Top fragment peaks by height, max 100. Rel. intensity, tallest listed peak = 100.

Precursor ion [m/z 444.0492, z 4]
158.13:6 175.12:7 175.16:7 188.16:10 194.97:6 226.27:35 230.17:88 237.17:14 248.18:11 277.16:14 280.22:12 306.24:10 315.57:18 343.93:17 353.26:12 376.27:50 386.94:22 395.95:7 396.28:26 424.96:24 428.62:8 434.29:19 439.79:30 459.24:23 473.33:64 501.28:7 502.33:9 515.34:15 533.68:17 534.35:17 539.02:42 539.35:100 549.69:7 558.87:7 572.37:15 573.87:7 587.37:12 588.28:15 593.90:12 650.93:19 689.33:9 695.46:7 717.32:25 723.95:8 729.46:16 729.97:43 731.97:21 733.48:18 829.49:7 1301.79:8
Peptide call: [+229.1629]-K[+229.1629]K[+229.1629]LENPK[+229.1629]
Chance of being right: 95%
Other possibilities: none found
Molecular formula: C70[13C]16H149N15[15N]4O19
Calculated mass: 1772.1695 Da
Intensity explained: 36%
Backbone bonds with an ion: 5 of 6
Species: Homo sapiens
Neutral mass: 1772.168 Da
Order taken from the database: K1-K2
Identified fragments: cleaved tag = 230.17, y2^2+ = 237.17, b2^3+ = 315.57, b3^3+ = 353.26, y1 = 376.27, b4^3+ = 396.28, b5^3+ = 434.29, precursor-17^4+ = 439.79, y2 = 473.33, y3 = 587.37, b5^2+ = 650.93, y5 = 829.49

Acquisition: The origin of the sample is Homo sapiens. Digestion of the proteins employed trypsin. Instrument and fragmentation method: Orbitrap Fusion, HCD.